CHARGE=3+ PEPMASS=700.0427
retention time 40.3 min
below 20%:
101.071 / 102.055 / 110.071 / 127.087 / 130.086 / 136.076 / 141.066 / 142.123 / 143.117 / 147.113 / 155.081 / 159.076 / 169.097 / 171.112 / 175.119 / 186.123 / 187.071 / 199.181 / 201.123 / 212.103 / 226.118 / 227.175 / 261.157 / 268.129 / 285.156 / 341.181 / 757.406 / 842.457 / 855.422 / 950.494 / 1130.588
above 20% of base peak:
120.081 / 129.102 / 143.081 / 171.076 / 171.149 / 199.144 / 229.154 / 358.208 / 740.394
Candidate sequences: {"VVTN(deam)GLGINVFKDPVADPNK": 0.90}
Elemental formula: C94H152N24O30
Calculated mass: 2097.1106 Da
Share of listed intensity explained: 65%
Protein match: Nicotinamide phosphoribosyltransferase (NAMPT, P43490)
Species: Homo sapiens
Neutral mass: 2097.106 Da
Peak assignments: 120.081 (immonium F), 129.102 (y1-18), 130.086 (y1-17), 143.117 (internal-GL-28), 147.113 (y1), 159.076 (internal-AD-28), 171.112 (internal-GL), 171.149 (a2), 187.071 (internal-AD), 199.144 (b2), 201.123 (internal-VT), 212.103 (internal-PN), 261.157 (y2), 285.156 (internal-GIN), 341.181 (y3-17), 358.208 (y3), 740.394 (y7), 757.406 (y14(2+)), 842.457 (y16(2+)), 855.422 (y8), 950.494 (y18(2+)), 1130.588 (y10)

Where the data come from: Species: Homo sapiens. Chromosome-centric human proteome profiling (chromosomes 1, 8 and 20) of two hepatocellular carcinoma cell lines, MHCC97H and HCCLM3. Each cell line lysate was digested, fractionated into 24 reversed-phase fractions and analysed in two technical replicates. Conditions of this sample: run type: fraction series; strain: MHCC97H; material: cells; health: hepatocellular carcinoma; method: Q Exactive, data-dependent LC-MS/MS. The data were collected using HCD fragmentation.